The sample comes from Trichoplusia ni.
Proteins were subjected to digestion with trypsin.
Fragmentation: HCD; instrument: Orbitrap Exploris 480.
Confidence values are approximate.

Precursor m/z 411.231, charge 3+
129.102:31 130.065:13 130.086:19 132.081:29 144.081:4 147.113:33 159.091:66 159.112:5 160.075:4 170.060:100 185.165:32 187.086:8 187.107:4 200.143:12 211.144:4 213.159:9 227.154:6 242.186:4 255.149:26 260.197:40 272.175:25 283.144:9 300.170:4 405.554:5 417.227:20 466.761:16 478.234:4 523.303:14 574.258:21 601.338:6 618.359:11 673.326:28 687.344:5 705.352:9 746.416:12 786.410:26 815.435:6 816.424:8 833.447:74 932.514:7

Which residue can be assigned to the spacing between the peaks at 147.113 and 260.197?
Gap 113.084: leucine or isoleucine (L/I), residue mass 113.084.

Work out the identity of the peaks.
y(1) 147.113 | y(2) 260.197 | y(5) 618.359 | y(6) 746.416 | y(7) 833.447 | y(7)^2 417.227 | y(8) 932.514 | y(8)^2 466.761 | y(9)^2 523.303 | b(2) 300.170 | y(1)-H2O 129.102 | y(1)-NH3 130.086 | y(2)-H2O 242.186 | y(7)-H2O 815.435 | y(7)-NH3 816.424 | b(8)-NH3^2 478.234 | a(2) 272.175 | p-NH3^3 405.554 | internal VS-CO 159.112 | internal LV-CO 185.165 | internal VS 187.107 | internal LV 213.159 | immonium W 159.091

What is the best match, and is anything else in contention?
WLVSQSRDLK
How sure: 99%